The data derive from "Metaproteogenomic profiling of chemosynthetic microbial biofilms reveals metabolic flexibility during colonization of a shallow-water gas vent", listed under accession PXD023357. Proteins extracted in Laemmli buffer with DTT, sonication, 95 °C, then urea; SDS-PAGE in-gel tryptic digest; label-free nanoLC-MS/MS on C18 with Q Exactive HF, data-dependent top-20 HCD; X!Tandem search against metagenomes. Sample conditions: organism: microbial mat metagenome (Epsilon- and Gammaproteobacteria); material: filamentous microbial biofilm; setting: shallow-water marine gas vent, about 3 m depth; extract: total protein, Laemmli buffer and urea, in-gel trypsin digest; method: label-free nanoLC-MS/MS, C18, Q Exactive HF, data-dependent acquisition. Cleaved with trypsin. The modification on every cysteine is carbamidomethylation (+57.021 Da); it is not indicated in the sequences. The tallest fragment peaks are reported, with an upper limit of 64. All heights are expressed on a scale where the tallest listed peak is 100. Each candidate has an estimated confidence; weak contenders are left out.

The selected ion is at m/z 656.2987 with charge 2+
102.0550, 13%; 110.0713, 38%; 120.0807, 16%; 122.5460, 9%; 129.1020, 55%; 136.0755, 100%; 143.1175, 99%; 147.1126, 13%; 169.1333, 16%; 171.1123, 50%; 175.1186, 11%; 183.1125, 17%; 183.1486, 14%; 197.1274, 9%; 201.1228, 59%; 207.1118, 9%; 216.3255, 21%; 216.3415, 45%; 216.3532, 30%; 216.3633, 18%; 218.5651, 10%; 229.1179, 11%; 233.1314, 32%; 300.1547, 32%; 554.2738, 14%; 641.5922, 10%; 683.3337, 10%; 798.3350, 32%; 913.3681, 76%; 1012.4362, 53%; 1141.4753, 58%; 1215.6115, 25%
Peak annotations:
175.12	y1
554.27	y4
798.34	y6
913.37	y7
1012.44	y8
1141.48	y9
171.11	b2
300.15	b3
143.12	a2
201.12	internal-EV-CO
229.12	internal-EV
102.06	E immonium
120.08	F immonium
Best candidate: GIEVDDETFMR
Match confidence: very high
Other contenders: n/a
Modifications: none
Elemental formula: C55H86N14O21S
Theoretical neutral mass: 1310.5813 Da
Precursor error: +1.2 ppm
Backbone bonds with an ion: 6 of 10
Precursor neutral mass: 1310.583 Da
Order not shown by the fragments: G1-I2, D6-E7, T8-M10